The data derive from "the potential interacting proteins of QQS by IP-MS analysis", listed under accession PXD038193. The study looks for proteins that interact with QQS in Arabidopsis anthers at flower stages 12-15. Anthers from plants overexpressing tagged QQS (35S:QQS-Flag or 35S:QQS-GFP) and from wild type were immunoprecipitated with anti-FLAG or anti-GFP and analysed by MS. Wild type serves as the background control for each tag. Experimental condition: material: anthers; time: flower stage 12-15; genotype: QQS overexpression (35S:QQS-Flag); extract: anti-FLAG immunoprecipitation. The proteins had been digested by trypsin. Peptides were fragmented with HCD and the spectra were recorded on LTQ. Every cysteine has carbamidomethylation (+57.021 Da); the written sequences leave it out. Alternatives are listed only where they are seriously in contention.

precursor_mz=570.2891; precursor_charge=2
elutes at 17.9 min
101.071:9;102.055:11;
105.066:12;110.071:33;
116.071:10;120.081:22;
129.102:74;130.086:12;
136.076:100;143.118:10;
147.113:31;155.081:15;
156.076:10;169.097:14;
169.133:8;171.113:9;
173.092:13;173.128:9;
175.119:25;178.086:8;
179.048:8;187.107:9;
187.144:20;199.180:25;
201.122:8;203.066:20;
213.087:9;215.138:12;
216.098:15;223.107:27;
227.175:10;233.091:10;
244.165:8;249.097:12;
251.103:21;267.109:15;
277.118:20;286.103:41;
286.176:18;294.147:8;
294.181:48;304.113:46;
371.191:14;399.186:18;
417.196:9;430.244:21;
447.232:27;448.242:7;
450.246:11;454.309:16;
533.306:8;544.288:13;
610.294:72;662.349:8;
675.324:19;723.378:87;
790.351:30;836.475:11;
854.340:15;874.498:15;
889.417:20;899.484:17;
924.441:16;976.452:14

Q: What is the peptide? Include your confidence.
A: {"SDTILYTNGR": "99%"}

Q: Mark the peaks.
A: 136.076 imm Y | 175.119 y1 | 203.066 b2 | 286.103 b3-H2O | 304.113 b3 | 399.186 b4-H2O | 417.196 b4 | 447.232 y4 | 610.294 y5 | 723.378 y6

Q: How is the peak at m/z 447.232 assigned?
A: The ion y4 accounts for m/z 447.232: the last 4 residues (TNGR), charge 1+.

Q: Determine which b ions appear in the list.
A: b2, b3 and b4.